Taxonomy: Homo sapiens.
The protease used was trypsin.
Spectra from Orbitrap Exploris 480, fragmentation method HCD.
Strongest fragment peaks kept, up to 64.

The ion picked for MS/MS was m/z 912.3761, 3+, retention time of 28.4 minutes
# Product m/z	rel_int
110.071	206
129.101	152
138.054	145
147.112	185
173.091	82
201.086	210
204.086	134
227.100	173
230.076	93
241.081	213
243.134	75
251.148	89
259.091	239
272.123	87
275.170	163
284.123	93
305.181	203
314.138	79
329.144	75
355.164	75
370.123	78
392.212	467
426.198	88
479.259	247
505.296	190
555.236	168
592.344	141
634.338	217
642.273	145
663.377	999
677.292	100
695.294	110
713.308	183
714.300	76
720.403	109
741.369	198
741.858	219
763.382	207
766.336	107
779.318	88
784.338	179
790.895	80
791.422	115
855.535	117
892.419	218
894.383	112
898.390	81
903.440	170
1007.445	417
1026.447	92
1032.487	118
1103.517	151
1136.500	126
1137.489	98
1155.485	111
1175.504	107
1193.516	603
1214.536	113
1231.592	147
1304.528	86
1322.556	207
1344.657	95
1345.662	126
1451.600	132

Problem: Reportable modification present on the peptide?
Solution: No, none.

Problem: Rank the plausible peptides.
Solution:
1. AEAGPESAAGGQEEEEGEDEEELSGTK, 99%

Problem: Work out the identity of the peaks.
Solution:
147.112  y1
305.181  y3
392.212  y4
505.296  y5
634.338  y6
763.382  y7
892.419  y8
1007.445  y9
1136.500  y10
1193.516  y11
1322.556  y12
1451.600  y13
201.086  b2
272.123  b3
329.144  b4
426.198  b5
555.236  b6
642.273  b7
713.308  b8
784.338  b9
898.390  b11
1026.447  b12
1155.485  b13
129.101  y1-H2O
1175.504  y11-H2O
1304.528  y12-H2O
695.294  b8-H2O
766.336  b9-H2O
1137.489  b13-H2O
173.091  a2
227.100  internal PE
241.081  internal EE-H2O
259.091  internal EE
284.123  internal GPE
Probable second peptide in the scan: EIVHIQAGQC[+57.0215]GNQIGAK [z=2] - b2 243.134, y3 275.170, b4 479.259, b5 592.344, b6 720.403, y10 1032.487, y11 1103.517, y13 1344.657